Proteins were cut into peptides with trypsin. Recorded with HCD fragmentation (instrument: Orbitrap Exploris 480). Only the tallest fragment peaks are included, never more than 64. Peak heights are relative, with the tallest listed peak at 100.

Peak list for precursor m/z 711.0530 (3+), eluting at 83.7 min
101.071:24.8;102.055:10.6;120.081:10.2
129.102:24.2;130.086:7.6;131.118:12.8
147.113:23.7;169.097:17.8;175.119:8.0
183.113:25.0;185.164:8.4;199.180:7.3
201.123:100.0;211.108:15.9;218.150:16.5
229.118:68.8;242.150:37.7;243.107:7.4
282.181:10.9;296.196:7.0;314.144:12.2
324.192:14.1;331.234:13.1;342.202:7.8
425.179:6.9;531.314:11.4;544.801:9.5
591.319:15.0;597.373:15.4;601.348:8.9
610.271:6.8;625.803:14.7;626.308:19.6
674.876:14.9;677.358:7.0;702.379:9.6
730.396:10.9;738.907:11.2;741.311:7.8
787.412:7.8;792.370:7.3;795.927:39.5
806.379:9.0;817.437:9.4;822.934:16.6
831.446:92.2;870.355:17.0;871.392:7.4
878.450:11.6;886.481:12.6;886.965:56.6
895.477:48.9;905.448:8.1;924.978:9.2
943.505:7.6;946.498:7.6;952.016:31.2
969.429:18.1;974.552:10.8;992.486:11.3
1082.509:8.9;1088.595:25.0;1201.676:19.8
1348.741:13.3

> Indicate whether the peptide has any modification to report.
No.

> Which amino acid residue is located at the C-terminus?
Lysine [K].

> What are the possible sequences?
EVIQANQFLNSDKIAELAK, 0.99

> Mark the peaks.
101.071: imm(Q)
102.055: a1
120.081: imm(F)
129.102: y1-H2O
130.086: y1-NH3
147.113: y1
201.123: a2
211.108: b2-H2O
218.150: y2
229.118: b2
242.150: internal-IQ
243.107: internal-NQ
314.144: internal-QAN
324.192: b3-H2O
331.234: y3
342.202: b3
531.314: y5
544.801: y10^2
601.348: y11^2
674.876: y12^2
730.396: y13-NH3^2
738.907: y13^2
787.412: y14-NH3^2
795.927: y14^2
822.934: y15-NH3^2
831.446: y15^2
886.965: y16-NH3^2
895.477: y16^2
943.505: y17-NH3^2
952.016: y17^2
974.552: y9
1088.595: y10
1201.676: y11
1348.741: y12

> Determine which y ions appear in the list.
y1, y2, y3, y5, y9, y10, y11, y12, y13, y14, y15, y16 and y17.

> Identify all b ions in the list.
b2 and b3.